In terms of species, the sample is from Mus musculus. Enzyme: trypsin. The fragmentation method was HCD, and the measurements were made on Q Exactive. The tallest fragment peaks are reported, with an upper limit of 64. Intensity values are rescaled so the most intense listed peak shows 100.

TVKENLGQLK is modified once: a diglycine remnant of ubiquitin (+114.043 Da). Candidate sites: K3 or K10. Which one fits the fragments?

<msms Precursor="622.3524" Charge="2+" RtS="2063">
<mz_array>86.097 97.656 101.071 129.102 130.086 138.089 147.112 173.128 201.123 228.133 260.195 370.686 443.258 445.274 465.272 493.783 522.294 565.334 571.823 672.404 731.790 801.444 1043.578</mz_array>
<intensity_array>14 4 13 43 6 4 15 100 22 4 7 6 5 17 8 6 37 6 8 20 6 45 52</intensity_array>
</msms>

TVK[GG]ENLGQLK, with K3 as the site. Checked against y1 at 147.112, y4 at 445.274 and y7 at 801.444: K3 fits, no fit for K10.

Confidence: near certain
Peaks accounted for:
L/I immonium 86.097
Q immonium 101.071
y1-H2O 129.102
y1-NH3 130.086
y1 147.112
a2 173.128
b2 201.123
int. NL 228.133
y2 260.195
b3 443.258
y4 445.274
y8 2+ 522.294
y9 2+ 571.823
y6 672.404
y7 801.444
y8 1043.578